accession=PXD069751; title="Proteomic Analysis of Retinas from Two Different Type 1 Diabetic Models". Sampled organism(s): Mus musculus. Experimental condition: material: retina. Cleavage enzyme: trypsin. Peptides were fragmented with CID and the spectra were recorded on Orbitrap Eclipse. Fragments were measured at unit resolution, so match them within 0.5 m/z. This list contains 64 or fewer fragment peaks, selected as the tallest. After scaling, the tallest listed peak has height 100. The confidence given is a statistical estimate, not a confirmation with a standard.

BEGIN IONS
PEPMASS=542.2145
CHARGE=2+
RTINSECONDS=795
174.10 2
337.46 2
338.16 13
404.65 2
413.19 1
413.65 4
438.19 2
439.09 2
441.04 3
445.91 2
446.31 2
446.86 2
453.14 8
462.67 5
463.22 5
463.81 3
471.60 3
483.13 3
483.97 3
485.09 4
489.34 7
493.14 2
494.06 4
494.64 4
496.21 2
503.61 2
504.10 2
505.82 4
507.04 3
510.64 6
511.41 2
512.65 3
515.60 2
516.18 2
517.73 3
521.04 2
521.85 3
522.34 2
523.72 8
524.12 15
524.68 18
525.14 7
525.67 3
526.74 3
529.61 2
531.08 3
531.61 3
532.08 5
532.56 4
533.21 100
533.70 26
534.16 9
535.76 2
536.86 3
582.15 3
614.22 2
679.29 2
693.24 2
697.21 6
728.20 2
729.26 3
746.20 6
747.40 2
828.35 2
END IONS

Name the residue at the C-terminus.
Arginine (R)

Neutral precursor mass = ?
Result 1082.414 Da; calc: (m/z − 1.00728) × 2.

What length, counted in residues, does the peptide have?
8 residues long.

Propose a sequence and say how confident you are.
QEEDEDYR
Conf.: very high, 99%

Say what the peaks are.
338.16 is y2+; 453.14 is y3+; 582.15 is y4+; 697.21 is y5+; 746.20 is b6+; 485.09 is b4-NH3+; 614.22 is b5-NH3+; 728.20 is b6-H2O+; 729.26 is b6-NH3+; 533.21 is prec-H2O++

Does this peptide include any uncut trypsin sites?
There are none.

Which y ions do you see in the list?
y2, y3, y4 and y5.

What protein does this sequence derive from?
Zinc finger protein 512 (Znf512, Q69Z99), residues 110 to 117; it is shared, with other genes numbering 1.